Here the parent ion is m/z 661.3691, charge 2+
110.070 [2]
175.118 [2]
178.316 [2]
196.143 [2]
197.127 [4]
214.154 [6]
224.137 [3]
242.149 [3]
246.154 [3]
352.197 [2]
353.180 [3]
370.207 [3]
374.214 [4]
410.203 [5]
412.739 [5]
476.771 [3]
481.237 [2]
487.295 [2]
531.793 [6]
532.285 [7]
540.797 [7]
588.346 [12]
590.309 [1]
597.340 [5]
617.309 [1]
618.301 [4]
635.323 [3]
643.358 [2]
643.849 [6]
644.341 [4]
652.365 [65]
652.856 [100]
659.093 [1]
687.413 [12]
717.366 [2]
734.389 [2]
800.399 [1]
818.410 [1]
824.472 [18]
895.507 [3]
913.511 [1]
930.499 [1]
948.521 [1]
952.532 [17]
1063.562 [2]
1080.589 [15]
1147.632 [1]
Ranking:
1) QLQGAHVTIQAR (0.99)
PTMs: none | Molecular formula: C56H96N20O17 | Monoisotopic mass: 1320.7262 Da | Mass error: -2.0 ppm | Intensity explained: 93% | Bond coverage: 11 of 11 | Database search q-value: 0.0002
Peak assignments:
- imm H, 110.070
- y(1), 175.118
- a(2), 214.154
- b(2)-18, 224.137
- b(2), 242.149
- y(2), 246.154
- b(3)-18, 352.197
- b(3)-17, 353.180
- b(3), 370.207
- y(3), 374.214
- b(4)-17, 410.203
- y(7)^2, 412.739
- y(9)^2, 476.771
- b(5)-17, 481.237
- y(4), 487.295
- y(10)-18^2, 531.793
- y(10)-17^2, 532.285
- y(10)^2, 540.797
- y(5), 588.346
- y(11)^2, 597.340
- b(6)-18, 617.309
- b(6)-17, 618.301
- b(6), 635.323
- precursor-18^2, 652.365
- precursor-17^2, 652.856
- y(6), 687.413
- b(7)-17, 717.366
- b(7), 734.389
- b(8)-17, 818.410
- y(7), 824.472
- y(8), 895.507
- b(9), 948.521
- y(9), 952.532
- y(10)-17, 1063.562
- y(10), 1080.589
- b(11), 1147.632

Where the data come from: The study covers Yarrowia lipolytica and Rhodotorula toruloides. The sample: strain: IFO0880; material: cells; method: label-free data-dependent acquisition, Orbitrap Fusion Lumos. Digested with trypsin. Ions fragmented via HCD.